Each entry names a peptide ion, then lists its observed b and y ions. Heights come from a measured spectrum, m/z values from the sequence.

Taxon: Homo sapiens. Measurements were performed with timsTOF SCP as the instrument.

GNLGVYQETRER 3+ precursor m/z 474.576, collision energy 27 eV
281.159;43 y4²⁺
285.156;17 b3
304.162;13 y2
342.177;19 b4
409.709;30 y6²⁺
460.263;26 y3
491.241;89 y7²⁺
540.775;45 y8²⁺
561.310;16 y4
569.286;100 y9²⁺
625.828;81 y10²⁺
690.353;8 y5
818.411;17 y6
981.475;6 y7

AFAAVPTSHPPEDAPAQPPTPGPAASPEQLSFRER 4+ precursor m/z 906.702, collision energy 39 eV
219.113;27 b2
290.150;64 b3
361.187;34 b4
460.255;40 b5
460.263;28 y3
607.331;30 y4
658.356;11 b7
745.388;27 b8
780.378;16 b16²⁺
821.421;100 y15²⁺
844.407;41 b17²⁺
882.447;13 b9
920.471;12 y17²⁺
968.997;40 y18²⁺
1033.027;6 y19²⁺
1117.547;26 b23²⁺
1371.678;25 y26²⁺

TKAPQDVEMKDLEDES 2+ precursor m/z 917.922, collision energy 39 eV
301.187;100 b3
350.119;91 y3
479.162;33 y4
526.298;37 b5
592.246;45 y5
641.325;77 b6
740.394;25 b7
835.368;46 y7
869.436;65 b8
966.408;40 y8
1095.451;39 y9

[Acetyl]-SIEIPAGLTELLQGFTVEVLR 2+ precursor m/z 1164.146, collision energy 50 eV
243.134;33 b2
372.177;69 b3
387.271;28 y3
485.261;100 b4
516.314;41 y4
615.382;58 y5
710.372;18 b7
716.430;19 y6
823.456;32 b8
920.520;47 y8
1048.579;72 y9
1161.663;43 y10

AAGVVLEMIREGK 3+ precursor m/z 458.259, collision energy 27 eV
488.268;100 y8²⁺
489.278;29 y4
537.802;56 y9²⁺
602.362;40 y5
615.847;29 y11²⁺
651.366;19 y12²⁺
733.403;30 y6
771.407;31 b8
862.445;21 y7
975.529;32 y8
1074.598;12 y9

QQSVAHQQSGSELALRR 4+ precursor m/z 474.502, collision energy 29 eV
257.124;76 b2
314.716;96 y5²⁺
379.238;59 y6²⁺
422.754;67 y7²⁺
451.264;32 y8²⁺
494.780;69 y9²⁺
515.341;20 y4
558.810;70 y10²⁺
569.765;64 b11²⁺
622.839;73 y11²⁺
628.425;56 y5
651.321;73 b6
690.829;69 b13²⁺
691.368;19 y12²⁺
726.887;100 y13²⁺
776.421;35 y14²⁺
819.937;57 y15²⁺
901.521;24 y8

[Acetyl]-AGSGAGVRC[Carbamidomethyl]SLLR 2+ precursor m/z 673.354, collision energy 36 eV
258.108;71 b3
315.130;40 b4
386.167;56 b5
443.188;41 b6
488.319;100 y4
542.257;67 b7
648.350;66 y5
945.421;17 b10
1171.589;22 b12

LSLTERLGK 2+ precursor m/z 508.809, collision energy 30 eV
473.319;68 y4
602.362;59 y5
700.399;47 b6
703.410;100 y6
813.483;38 b7
816.494;65 y7
903.526;52 y8

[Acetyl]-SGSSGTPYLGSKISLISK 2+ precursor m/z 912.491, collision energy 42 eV
234.145;57 y2
274.103;100 b3
347.229;80 y3
361.135;52 b4
418.157;63 b5
519.205;78 b6
547.345;40 y5
616.257;55 b7
660.429;33 y6
779.321;79 b8
875.556;46 y8
932.578;68 y9
1045.662;60 y10
1305.778;56 y12

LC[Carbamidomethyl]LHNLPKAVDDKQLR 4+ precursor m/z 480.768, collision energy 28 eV
274.122;94 b2
288.203;40 y2
330.195;62 y5²⁺
387.709;89 y6²⁺
416.262;9 y3
472.762;65 y8²⁺
524.265;9 b4
536.809;65 y9²⁺
544.357;71 y4
585.336;83 y10²⁺
638.308;9 b5
641.878;34 y11²⁺
659.383;37 y5
751.392;100 b6
767.428;48 y13²⁺
774.410;51 y6
823.970;50 y14²⁺
848.445;49 b7
873.472;52 b15²⁺
873.479;65 y7
944.516;40 y8
1169.664;38 y10

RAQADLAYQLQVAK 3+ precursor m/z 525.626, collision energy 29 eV
218.150;38 y2
271.638;88 b5²⁺
317.218;64 y3
343.713;100 y6²⁺
356.204;42 b3
425.245;74 y7²⁺
427.241;62 b4
445.230;74 b8²⁺
445.277;88 y4
542.268;65 b5
558.361;98 y5
655.352;75 b6
674.367;50 y12²⁺
686.420;20 y6
726.389;76 b7
849.483;35 y7
889.453;37 b8
920.520;57 y8
1017.511;40 b9